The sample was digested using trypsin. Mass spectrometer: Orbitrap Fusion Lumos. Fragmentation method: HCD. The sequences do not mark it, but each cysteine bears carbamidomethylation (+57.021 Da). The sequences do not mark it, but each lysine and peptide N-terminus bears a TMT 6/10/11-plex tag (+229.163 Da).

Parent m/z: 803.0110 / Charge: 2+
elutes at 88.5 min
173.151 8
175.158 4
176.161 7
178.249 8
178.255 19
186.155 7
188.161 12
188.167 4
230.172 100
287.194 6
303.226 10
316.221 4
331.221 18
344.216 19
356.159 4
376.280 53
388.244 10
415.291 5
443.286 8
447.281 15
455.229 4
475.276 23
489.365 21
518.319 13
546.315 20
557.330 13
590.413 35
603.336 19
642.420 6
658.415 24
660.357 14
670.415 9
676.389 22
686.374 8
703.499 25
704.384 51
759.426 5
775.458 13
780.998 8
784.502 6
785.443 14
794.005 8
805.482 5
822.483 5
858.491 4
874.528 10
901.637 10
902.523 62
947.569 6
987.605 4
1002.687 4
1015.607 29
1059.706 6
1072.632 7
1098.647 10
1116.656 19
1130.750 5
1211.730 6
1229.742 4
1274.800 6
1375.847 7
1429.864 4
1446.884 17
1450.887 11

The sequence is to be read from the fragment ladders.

The precursor ion at m/z 803.0110 carries charge 2+, so its neutral mass is 1604.007 Da.

y ladder, starting at 19.018 for water plus a proton, read from the C-terminus:
y1 376.280: +357.262 = K(+229.16)
y2 489.365: +113.085 = L/I
y3 590.413: +101.048 = T
y4 703.499: +113.086 = L/I
y6 901.637: +198.138 = perhaps V + V
y7 1002.687: +101.050 = T
y8 1059.706: +57.019 = G
y9 1130.750: +71.044 = A
y11 1274.800: +144.050 = possibly G + S (order not shown)
The whole peptide (MH+) lies 330.21 above the last y ion, matching T with the terminal +229.16

From the N-terminus, the b series, with one proton (1.007) as its origin:
b1 331.221: +330.214 = T with the terminal +229.16
b2 388.244: +57.023 = G
b3 475.276: +87.032 = S
b4 546.315: +71.039 = A
b5 603.336: +57.021 = G
b6 704.384: +101.048 = T
b8 902.523: +198.139 = perhaps V + V
b9 1015.607: +113.084 = L/I
b10 1116.656: +101.049 = T
b11 1229.742: +113.086 = L/I
Mass difference, last b ion to MH+ minus H2O: 357.26 = K(+229.16)

Reading, N- to C-terminus: TGSAGT[gap 198.139]LTLK (unresolved stretches are given as masses). L stands for leucine or isoleucine, which have the same mass.

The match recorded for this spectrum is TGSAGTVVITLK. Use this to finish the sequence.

VV accounts for the 198.139 gap (calc. 198.137).
Whole peptide: calculated 1603.991 Da, measured 1604.007.

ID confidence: 99%
Fragment ions: 230.172 whole tag, 303.226 a_1, 331.221 b_1, 376.280 y_1, 388.244 b_2, 447.281 a_3, 475.276 b_3, 489.365 y_2, 518.319 a_4, 546.315 b_4, 590.413 y_3, 603.336 b_5, 676.389 a_6, 686.374 b_6-H2O, 703.499 y_4, 704.384 b_6, 785.443 b_7-H2O, 794.005 precursor-H2O²⁺, 874.528 a_8, 901.637 y_6, 902.523 b_8, 1002.687 y_7, 1015.607 b_9, 1059.706 y_8, 1098.647 b_10-H2O, 1116.656 b_10, 1130.750 y_9, 1211.730 b_11-H2O, 1229.742 b_11, 1274.800 y_11